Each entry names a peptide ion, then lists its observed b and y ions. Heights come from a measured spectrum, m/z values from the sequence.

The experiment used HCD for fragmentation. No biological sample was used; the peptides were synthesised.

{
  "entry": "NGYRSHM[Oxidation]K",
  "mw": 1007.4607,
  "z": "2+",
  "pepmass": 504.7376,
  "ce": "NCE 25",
  "moz": [147.113,294.148,358.167,431.685,447.716,715.327,862.362],
  "int": [68,71,25,100,27,79,25],
  "ann": ["y1","y2","b6++","b7++","y7++","b6","b7"]
}

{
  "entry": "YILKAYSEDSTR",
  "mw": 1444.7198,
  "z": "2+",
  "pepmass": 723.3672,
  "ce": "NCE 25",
  "moz": [175.119,276.167,277.155,363.199,390.239,478.226,518.334,528.751,585.293,585.787,589.371,607.268,641.836,694.300,752.434,839.466,857.364,928.401,968.509,1056.496,1083.536,1169.580,1170.568,1271.615],
  "int": [3,1,53,19,19,7,9,42,85,47,30,6,9,29,12,2,62,100,2,34,10,30,13,1],
  "ann": ["y1","y2","b2","y3","b3","y4","b4","y9++","y10++","b10++","b5","y5","y11++","y6","b6","b7","y7","y8","b8","y9","b9","y10","b10","b11"]
}

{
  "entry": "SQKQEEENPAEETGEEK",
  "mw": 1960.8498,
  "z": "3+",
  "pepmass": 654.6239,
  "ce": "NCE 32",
  "moz": [147.113,216.098,276.155,282.137,301.151,344.193,365.672,405.198,430.193,462.219,472.251,487.215,495.225,535.741,552.246,563.267,571.260,601.294,635.781,681.289,692.310,730.337,821.352,859.379,873.887,892.389,908.379,973.422,989.442,1103.485,1141.512,1232.528,1270.555],
  "int": [8,26,19,1,1,4,4,4,6,24,13,16,100,9,5,39,3,11,1,1,43,13,95,17,7,49,1,37,76,5,1,2,1],
  "ann": ["y1","b2","y2","y5++","b5++","b3","b6++","y3","b7++","y4","b4","b8++","y9++","b9++","y10++","y5","b10++","b5","b11++","y12++","y6","b6","y7","b7","y15++","y8","b16++","b8","y9","y10","b10","y11","b11"]
}

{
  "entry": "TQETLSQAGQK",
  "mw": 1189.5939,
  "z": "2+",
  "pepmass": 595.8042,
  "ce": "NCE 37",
  "moz": [147.113,230.114,275.171,332.193,359.156,403.230,416.730,460.204,531.289,573.288,618.321,660.320,731.405,832.452,961.495,1089.553],
  "int": [13,100,8,42,18,54,1,4,15,1,77,1,31,43,54,1],
  "ann": ["y1","b2","y2","y3","b3","y4","y8++","b4","y5","b5","y6","b6","y7","y8","y9","y10"]
}

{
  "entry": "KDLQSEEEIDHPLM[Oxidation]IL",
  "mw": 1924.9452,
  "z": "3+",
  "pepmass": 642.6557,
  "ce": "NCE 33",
  "moz": [132.102,243.140,244.129,245.186,357.213,480.219,485.272,572.304,662.804,701.346,711.331,767.873,830.389,841.391,897.933,959.432,1072.516,1187.543,1324.602],
  "int": [100,10,15,41,11,4,14,11,55,16,18,78,11,87,7,11,4,14,9],
  "ann": ["y1","b4++","b2","y2","b3","b8++","b4","b5","b11++","b6","b12++","b13++","b7","b14++","b15++","b8","b9","b10","b11"]
}

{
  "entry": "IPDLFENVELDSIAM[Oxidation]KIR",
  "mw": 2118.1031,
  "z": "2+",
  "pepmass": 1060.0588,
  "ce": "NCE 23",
  "moz": [175.119,586.324,634.370,834.487,897.477,928.477,949.514,954.990,1003.517,1062.598,1170.604,1191.640,1285.631,1290.709,1404.752,1533.794],
  "int": [15,16,22,46,69,50,25,65,100,23,21,59,61,17,31,25],
  "ann": ["y1","b5","y5","y7","y15++","b8","y8","y16++","y17++","y9","b10","y10","b11","y11","y12","y13"]
}